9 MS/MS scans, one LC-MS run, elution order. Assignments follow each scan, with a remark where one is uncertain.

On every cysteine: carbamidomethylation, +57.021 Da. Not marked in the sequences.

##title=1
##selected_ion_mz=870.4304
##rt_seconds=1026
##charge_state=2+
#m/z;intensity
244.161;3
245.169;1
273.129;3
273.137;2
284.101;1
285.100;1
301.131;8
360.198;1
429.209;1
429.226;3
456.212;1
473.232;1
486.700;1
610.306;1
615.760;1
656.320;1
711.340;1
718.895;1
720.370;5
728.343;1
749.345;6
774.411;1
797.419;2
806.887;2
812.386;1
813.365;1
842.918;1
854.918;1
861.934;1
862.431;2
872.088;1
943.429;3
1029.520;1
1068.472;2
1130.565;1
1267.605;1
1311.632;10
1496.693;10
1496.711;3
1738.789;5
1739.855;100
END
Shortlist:
1) YHKPTGLMTTHNDPK (99%)
Chemical formula: C76H118N22O23S
Monoisotopic mass: 1738.8461 Da
Precursor mass error: +0.1 ppm
Share of listed intensity explained: 80%
Bond coverage: 8 of 14
Species: Caulobacter vibrioides
Stretches of unproven order: Y1-H2, P4-L7, N12-D13, P14-K15
Ions assigned: 244.16 -> y2, 273.14 -> a2, 301.13 -> b2, 429.23 -> b3, 456.21 -> y4-NH3, 473.23 -> y4, 610.31 -> y5, 656.32 -> y12 2+, 711.34 -> y6, 720.37 -> y13 2+, 797.42 -> b7, 812.39 -> y7, 943.43 -> y8, 1029.52 -> b9, 1130.57 -> b10, 1267.61 -> b11, 1311.63 -> y12, 1496.69 -> b13, 1739.86 -> prec

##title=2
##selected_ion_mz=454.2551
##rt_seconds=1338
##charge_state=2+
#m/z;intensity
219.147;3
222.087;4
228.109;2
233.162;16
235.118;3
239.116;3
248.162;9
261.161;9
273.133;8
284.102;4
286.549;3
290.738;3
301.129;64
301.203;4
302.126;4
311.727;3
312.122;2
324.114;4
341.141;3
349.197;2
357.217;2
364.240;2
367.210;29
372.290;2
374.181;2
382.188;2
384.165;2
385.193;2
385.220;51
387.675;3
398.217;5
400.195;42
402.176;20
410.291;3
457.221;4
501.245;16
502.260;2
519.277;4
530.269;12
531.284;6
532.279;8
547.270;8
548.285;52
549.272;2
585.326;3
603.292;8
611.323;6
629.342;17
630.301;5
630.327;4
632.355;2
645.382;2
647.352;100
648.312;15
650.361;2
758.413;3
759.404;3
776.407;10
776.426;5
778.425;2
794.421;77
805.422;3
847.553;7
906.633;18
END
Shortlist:
1) LFVYHTK (99%)
Chemical formula: C45H66N10O10
Monoisotopic mass: 906.4963 Da
Precursor mass error: -0.8 ppm
Share of listed intensity explained: 70%
Bond coverage: 5 of 6
Species: Caulobacter vibrioides
Stretches of unproven order: T6-K7
Ions assigned: 233.16 -> a2, 239.12 -> int HT, 248.16 -> y2, 261.16 -> b2, 273.13 -> int YH-CO, 301.13 -> int YH, 367.21 -> y3-H2O, 384.17 -> int YHT-H2O, 385.22 -> y3, 402.18 -> int YHT, 501.25 -> int VYHT, 530.27 -> y4-H2O, 547.27 -> int FVYH, 548.29 -> y4, 629.34 -> y5-H2O, 630.33 -> y5-NH3, 647.35 -> y5, 776.41 -> y6-H2O, 794.42 -> y6

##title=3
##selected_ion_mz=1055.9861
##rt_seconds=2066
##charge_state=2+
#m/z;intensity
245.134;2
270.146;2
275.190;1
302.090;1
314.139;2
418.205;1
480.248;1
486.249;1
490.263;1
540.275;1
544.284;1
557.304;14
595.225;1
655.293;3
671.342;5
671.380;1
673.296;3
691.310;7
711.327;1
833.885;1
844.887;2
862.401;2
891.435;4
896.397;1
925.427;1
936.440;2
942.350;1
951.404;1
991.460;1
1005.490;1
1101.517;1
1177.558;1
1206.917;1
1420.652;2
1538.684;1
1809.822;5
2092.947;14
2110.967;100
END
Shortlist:
1) MIGSGGTSPFGNNGYNPEGVR (90%)
Chemical formula: C89H135N27O31S
Monoisotopic mass: 2109.9538 Da
Precursor mass error: +1.8 ppm
Share of listed intensity explained: 77%
Bond coverage: 7 of 20
Species: Caulobacter vibrioides
Stretches of unproven order: M1-I2, S4-S8, P9-N12, G14-Y15, P17-R21
Ions assigned: 245.13 -> b2, 540.28 -> y5-NH3, 557.30 -> y5, 671.34 -> y6, 673.30 -> b8-H2O, 691.31 -> b8, 891.44 -> y8, 896.40 -> y18-H2O 2+, 925.43 -> y19-NH3 2+, 1005.49 -> y9, 1101.52 -> y10-H2O, 1420.65 -> y13, 1809.82 -> y18, 2110.97 -> prec

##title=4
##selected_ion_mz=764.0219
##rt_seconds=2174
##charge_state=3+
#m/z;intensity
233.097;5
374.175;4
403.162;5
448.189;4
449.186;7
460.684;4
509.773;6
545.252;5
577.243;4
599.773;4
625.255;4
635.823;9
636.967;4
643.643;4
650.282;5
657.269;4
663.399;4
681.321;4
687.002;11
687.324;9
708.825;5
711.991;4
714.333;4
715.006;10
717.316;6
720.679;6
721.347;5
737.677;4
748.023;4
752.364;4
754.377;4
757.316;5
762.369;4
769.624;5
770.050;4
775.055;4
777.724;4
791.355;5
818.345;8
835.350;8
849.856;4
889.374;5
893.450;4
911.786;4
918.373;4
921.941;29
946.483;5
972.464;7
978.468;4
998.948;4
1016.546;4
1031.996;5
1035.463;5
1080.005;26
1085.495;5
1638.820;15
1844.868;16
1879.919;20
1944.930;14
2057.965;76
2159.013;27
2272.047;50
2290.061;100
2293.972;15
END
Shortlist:
1) MTNTGM(ox)LAGEHDPQEMIASLK (90%)
Chemical formula: C94H156N26O34S3
Monoisotopic mass: 2289.0439 Da
Precursor mass error: -0.0 ppm
Share of listed intensity explained: 48%
Bond coverage: 6 of 20
Species: Caulobacter vibrioides
Stretches of unproven order: G5-M6, L7-D12, P13-K21
Ions assigned: 233.10 -> b2, 374.18 -> int EMI, 448.19 -> b4, 921.94 -> y17 2+, 972.46 -> y18 2+, 1016.55 -> y9, 1080.01 -> y20 2+, 1638.82 -> y15, 1879.92 -> y18-CH4SO, 2057.97 -> y19, 2159.01 -> y20, 2290.06 -> prec

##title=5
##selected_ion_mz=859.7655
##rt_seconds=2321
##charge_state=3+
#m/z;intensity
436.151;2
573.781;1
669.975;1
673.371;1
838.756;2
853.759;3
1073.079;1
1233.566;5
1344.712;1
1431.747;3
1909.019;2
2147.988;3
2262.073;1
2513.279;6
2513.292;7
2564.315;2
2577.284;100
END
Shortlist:
1) ETGM(ox)PHGVIAHSPDGQFDLAALVAK (60%)
2) something unlisted (40%)
Ions assigned: 853.76 -> prec-H2O 3+, 1233.57 -> b12, 1344.71 -> y13, 1431.75 -> y14, 1909.02 -> y19, 2147.99 -> b21, 2577.28 -> prec

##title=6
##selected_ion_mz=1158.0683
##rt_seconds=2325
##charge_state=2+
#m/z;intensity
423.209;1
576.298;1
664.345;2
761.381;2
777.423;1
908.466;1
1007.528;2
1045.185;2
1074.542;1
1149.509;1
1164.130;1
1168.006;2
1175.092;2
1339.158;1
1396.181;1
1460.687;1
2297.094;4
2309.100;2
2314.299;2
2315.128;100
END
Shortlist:
1) LGDHVAAIMVTNPNTCGLFER (60%)
2) something unlisted (40%)
Ions assigned: 664.35 -> b7, 777.42 -> b8, 908.47 -> b9, 1007.53 -> b10, 2315.13 -> prec

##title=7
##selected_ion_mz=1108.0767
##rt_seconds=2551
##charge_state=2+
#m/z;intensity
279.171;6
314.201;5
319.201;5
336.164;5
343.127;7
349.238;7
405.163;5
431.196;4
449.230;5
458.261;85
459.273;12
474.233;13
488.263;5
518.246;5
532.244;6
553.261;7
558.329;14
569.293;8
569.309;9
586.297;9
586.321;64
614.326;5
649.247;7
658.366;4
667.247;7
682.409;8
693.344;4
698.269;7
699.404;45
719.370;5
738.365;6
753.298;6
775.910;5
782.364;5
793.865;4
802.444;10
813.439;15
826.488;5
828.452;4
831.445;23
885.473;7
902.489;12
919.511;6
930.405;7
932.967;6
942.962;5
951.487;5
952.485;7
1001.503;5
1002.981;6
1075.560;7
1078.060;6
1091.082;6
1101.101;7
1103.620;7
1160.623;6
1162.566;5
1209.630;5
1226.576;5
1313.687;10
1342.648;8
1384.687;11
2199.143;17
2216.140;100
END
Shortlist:
1) TLVCLMLANNETGVIQPVDK (90%)
Chemical formula: C95H163N25O31S2
Monoisotopic mass: 2214.1388 Da
Precursor mass error: +0.0 ppm
Share of listed intensity explained: 44%
Bond coverage: 7 of 19
Species: Caulobacter vibrioides
Stretches of unproven order: T1-V3, L5-L7, N9-V14, P17-K20
Ions assigned: 405.16 -> int CLM, 458.26 -> y4, 474.23 -> b4, 518.25 -> int CLML, 569.29 -> y5-NH3, 569.31 -> b5-H2O, 586.32 -> y5, 699.40 -> y6, 813.44 -> b7-H2O, 831.45 -> b7, 902.49 -> b8, 942.96 -> y17-NH3 2+, 951.49 -> y17 2+, 1313.69 -> y12, 1342.65 -> b12-H2O, 1384.69 -> y13

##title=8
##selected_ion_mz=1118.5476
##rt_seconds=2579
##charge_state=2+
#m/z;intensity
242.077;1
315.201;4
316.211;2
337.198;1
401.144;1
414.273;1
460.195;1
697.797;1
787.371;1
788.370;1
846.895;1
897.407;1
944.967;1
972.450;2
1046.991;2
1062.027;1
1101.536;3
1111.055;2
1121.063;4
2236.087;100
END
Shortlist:
1) DSGVEWLGQMPAHWEVVPAK (60%)
2) something unlisted (40%)
Ions assigned: 242.08 -> b3-H2O, 315.20 -> y3, 414.27 -> y4, 787.37 -> b7, 788.37 -> b7 isotope, 972.45 -> b9, 2236.09 -> prec

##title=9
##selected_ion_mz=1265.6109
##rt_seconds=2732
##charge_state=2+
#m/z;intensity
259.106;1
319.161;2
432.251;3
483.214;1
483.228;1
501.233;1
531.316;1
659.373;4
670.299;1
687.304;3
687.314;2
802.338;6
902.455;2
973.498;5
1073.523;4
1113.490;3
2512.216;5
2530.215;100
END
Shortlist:
1) EASVNWDPVDMTVLANEQVIDGK (90%)
Chemical formula: C109H172N28O39S
Monoisotopic mass: 2529.2057 Da
Precursor mass error: +0.6 ppm
Share of listed intensity explained: 89%
Bond coverage: 10 of 22
Species: Caulobacter vibrioides
Stretches of unproven order: E1-N5, P8-D10, M11-L14, N16-E17, D21-K23
Ions assigned: 319.16 -> y3, 432.25 -> y4, 483.21 -> b5-H2O, 501.23 -> b5, 531.32 -> y5, 659.37 -> y6, 687.31 -> b6, 802.34 -> b7, 902.46 -> y8, 973.50 -> y9, 1113.49 -> b10, 2530.22 -> prec

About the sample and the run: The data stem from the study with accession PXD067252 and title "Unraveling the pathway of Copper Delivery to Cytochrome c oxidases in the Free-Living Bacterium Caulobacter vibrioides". Origin (species): Caulobacter vibrioides NA1000. Recorded for this sample: strain: NA1000; material: whole cells. Peptides were produced with trypsin as the protease. The instrument used was timsTOF Pro.